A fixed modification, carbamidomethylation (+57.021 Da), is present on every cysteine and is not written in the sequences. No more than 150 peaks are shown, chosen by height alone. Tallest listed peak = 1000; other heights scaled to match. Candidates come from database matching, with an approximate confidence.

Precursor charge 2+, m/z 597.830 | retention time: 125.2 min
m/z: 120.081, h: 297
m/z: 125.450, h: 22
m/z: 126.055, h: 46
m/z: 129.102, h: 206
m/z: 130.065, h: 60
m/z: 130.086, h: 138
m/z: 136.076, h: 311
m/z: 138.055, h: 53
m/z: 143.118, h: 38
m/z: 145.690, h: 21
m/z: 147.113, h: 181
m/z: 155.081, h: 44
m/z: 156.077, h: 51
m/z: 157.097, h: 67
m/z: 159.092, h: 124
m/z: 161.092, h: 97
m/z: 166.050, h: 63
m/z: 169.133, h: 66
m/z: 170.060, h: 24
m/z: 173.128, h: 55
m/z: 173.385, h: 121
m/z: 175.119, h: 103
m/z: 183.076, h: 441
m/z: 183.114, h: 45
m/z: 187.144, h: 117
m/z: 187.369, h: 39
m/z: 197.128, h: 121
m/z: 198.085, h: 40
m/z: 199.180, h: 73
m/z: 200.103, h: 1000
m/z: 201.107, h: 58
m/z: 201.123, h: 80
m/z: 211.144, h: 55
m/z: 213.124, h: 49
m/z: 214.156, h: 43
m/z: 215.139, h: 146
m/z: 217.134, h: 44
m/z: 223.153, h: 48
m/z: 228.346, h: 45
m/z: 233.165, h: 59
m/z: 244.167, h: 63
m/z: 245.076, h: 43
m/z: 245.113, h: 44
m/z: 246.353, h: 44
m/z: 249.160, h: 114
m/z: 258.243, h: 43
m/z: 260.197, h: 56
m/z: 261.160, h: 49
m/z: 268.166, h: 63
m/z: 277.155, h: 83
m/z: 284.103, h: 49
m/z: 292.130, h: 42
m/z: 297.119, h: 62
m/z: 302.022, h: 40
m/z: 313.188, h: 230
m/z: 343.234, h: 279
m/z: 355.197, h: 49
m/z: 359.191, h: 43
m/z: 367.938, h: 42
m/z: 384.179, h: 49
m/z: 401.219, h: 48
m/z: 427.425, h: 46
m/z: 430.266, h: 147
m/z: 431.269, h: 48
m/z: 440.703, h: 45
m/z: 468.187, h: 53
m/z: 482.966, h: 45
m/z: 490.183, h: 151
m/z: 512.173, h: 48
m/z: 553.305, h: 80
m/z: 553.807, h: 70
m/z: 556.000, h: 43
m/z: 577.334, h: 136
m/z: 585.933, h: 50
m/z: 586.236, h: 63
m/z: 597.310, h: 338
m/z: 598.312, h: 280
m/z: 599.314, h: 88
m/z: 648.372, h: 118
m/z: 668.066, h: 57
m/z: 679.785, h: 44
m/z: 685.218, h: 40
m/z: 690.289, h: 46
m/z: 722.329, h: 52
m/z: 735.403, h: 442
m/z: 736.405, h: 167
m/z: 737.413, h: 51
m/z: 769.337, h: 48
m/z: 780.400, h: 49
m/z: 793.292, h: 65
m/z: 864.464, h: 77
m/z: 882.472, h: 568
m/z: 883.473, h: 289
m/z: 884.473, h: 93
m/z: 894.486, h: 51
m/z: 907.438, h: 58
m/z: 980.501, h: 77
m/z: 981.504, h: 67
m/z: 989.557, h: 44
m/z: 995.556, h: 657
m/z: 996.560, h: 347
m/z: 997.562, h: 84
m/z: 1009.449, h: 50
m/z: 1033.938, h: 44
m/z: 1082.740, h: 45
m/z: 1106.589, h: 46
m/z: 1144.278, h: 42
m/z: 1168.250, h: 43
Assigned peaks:
ion	m/z
imm. F	120.081
y1-H2O+	129.102
y1-NH3+	130.086
y1+	147.113
internal PV-CO	169.133
b2-NH3+	183.076
internal PV	197.128
b2+	200.103
b2+ isotope	201.107
internal LF-CO	233.165
internal LF	261.160
b3+	313.188
y3+	343.234
y4+	430.266
y4+ isotope	431.269
y10-H2O++	553.305
y10-H2O++ isotope	553.807
y5+	577.334
y6+	648.372
y7+	735.403
y7+ isotope	736.405
y7+ 2nd isotope	737.413
y8-H2O+	864.464
y8+	882.472
y8+ isotope	883.473
y8+ 2nd isotope	884.473
y9+	995.556
y9+ isotope	996.560
y9+ 2nd isotope	997.562
y10-NH3+	1106.589
Ranking:
1. AQLFSAFSPVK (prob. 0.99)
Modifications: none; Chemical formula: C57H87N13O15; Theoretical neutral mass: 1193.6445 Da; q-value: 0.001; Neutral mass: 1193.645 Da; Stretches of unproven order: A1-Q2, P9-V10

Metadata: Experimental condition: organism: human gut microbiota; material: fecal microbes (stool). Protease for the digest: trypsin. The instrument in this experiment was Orbitrap Fusion; ions were fragmented by HCD.